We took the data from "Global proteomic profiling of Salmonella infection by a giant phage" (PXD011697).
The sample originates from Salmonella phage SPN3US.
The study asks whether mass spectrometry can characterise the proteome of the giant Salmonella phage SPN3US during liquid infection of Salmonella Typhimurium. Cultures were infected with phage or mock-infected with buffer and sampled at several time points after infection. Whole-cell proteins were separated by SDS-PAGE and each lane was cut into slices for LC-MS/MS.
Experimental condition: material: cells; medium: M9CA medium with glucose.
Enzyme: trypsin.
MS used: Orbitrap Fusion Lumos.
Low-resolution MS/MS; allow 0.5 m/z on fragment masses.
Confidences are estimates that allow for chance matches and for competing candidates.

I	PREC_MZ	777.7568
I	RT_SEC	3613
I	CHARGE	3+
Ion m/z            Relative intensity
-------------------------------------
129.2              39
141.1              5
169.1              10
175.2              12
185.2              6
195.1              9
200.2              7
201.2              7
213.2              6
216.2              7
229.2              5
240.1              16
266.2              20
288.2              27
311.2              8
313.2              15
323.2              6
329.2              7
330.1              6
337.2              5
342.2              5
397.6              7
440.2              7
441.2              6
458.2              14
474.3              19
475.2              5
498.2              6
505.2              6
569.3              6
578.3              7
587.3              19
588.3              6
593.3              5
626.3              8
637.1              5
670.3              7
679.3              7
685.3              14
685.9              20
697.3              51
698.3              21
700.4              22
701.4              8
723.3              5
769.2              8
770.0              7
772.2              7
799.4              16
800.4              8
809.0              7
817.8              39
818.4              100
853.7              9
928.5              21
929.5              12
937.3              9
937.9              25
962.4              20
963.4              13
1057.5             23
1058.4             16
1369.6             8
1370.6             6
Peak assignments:
y15^2	818.4
b7	697.3
y2	288.2
y18^2	937.9
y9	1057.5
y6	700.4
y8	928.5
b7 M+1	698.3
b10	962.4
y4	474.3
y5	587.3
y7	799.4
y9 M+1	1058.4
b4	458.2
y12^2	685.3
b10 M+1	963.4
y1	175.2
y16^2	853.7
y12	1369.6
y6 M+1	701.4
y7 M+1	800.4
b3-H2O	311.2
b6	626.3
b4-H2O	440.2
b8^2	397.6
b2	200.2
y15-H2O^2	809.0
b7-H2O	679.3
b3	329.2
y12 M+1	1370.6
y5 M+1	588.3
y11^2	637.1
y4 M+1	475.2
Candidates, best first:
* KAEEPAAPPAPSKEEVLLGEIR (0.99)
Modifications: none
Molecular formula: C103H171N27O34
Calculated mass: 2330.2482 Da
Share of listed intensity explained: 63%
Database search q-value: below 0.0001
Measured neutral mass: 2330.249 Da